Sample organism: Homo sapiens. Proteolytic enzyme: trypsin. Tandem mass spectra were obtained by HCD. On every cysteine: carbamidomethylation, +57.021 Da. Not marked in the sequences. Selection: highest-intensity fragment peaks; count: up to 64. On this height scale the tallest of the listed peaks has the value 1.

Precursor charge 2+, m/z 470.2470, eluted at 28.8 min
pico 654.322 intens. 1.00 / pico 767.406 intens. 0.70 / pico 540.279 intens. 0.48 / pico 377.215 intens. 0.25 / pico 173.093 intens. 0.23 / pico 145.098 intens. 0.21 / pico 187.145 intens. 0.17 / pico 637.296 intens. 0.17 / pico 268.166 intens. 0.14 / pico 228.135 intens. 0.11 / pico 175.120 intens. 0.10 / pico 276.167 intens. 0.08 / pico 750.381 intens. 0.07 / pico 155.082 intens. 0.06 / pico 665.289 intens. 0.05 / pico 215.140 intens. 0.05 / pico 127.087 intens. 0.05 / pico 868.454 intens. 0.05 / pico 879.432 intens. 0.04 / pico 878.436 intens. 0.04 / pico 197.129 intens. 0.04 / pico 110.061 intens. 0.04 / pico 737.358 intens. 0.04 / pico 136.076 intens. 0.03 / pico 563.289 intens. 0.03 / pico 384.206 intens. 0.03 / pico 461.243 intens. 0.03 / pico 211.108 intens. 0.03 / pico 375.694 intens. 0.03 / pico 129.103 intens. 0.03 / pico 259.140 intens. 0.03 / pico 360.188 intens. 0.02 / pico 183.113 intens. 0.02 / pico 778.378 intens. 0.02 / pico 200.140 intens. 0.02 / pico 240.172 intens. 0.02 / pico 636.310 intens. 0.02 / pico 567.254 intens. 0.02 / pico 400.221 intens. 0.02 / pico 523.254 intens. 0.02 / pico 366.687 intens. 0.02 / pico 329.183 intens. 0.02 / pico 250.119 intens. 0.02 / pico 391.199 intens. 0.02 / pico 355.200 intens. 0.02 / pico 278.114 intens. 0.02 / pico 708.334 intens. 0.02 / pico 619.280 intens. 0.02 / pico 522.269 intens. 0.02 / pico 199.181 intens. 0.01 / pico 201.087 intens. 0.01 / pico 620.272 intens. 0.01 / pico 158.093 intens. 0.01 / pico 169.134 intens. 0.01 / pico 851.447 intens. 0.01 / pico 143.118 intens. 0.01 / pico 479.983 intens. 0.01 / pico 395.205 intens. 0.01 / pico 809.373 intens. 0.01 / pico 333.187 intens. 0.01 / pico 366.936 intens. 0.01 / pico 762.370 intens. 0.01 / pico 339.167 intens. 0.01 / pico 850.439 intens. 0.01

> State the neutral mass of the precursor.
(m/z − 1.00728) × 2 = 938.479 Da.

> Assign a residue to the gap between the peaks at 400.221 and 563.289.
The residue mass of tyrosine (Y) is 163.063, which matches the gap of 163.068.

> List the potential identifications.
* ATLNYTTR [99%]

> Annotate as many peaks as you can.
y1 +R (175.120), y2 +T (276.167), y3 +T (377.215), y4 +Y (540.279), y5 +N (654.322), y6 +L (767.406), y6^2 (384.206), y7 +T (868.454), b2 +AT (173.093), b4 +LN (400.221), b5 +Y (563.289), y1-17 (158.093), y2-17 (259.140), y3-17 (360.188), y4-18 (522.269), y4-17 (523.254), y5-18 (636.310), y5-17 (637.296), y6-17 (750.381), y6-17^2 (375.694), y7-18 (850.439), b2-18 (155.082), b3-18 (268.166), a2 (145.098), precursor-18^2 (461.243), internal TL-28 (187.145), internal TL-18 (197.129), internal LN-28 (200.140), internal TL (215.140), internal LN (228.135), internal NY-28 (250.119), internal NY (278.114), internal TLN (329.183), internal LNY (391.199), imm. Y (136.076)

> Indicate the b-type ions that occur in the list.
b2, b4 and b5.

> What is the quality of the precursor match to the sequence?
Theoretical m/z 470.2483; mass error -2.9 ppm.